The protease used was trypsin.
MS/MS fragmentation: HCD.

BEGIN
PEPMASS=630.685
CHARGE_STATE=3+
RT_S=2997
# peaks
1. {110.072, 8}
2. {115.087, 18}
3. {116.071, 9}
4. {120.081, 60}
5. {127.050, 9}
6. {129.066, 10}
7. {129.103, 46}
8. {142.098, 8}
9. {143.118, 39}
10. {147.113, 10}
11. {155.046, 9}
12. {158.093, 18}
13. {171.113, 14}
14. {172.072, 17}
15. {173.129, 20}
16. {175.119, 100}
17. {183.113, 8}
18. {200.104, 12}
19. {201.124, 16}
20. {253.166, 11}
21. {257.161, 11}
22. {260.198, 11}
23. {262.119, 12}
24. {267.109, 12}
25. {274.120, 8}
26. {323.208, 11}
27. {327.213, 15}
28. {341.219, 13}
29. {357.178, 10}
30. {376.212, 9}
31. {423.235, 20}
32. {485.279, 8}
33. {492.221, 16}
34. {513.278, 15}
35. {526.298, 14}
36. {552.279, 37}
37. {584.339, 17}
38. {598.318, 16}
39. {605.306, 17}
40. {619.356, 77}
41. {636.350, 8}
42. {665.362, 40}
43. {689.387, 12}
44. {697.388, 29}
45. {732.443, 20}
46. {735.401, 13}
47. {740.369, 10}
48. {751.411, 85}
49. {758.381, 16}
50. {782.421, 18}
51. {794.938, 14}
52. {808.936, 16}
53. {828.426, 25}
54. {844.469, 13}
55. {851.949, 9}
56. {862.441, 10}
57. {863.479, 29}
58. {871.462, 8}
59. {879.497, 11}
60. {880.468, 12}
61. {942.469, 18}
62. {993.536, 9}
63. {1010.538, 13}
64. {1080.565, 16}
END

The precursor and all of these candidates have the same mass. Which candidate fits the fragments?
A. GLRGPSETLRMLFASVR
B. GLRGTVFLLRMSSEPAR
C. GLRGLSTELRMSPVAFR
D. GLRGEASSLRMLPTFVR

Best fit: D
Per candidate, the matched b and y ions number 5 for A, 5 for B, 4 for C and 14 for D.

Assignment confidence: confident
Fragment annotation: [(175.119, "y1"), (619.356, "y5"), (732.443, "y6"), (863.479, "y7"), (689.387, "y12++"), (782.421, "y14++"), (171.113, "b2"), (327.213, "b3"), (513.278, "b5"), (758.381, "b8"), (871.462, "b9"), (636.350, "b12++"), (735.401, "b14++"), (808.936, "b15++"), (158.093, "y1-NH3"), (257.161, "y2-NH3"), (423.235, "y7-H2O++"), (851.949, "y15-NH3++"), (740.369, "b8-H2O"), (1010.538, "b10-NH3"), (143.118, "a2"), (173.129, "int SL-CO"), (183.113, "int SL-H2O"), (201.124, "int SL"), (120.081, "Imm-F")]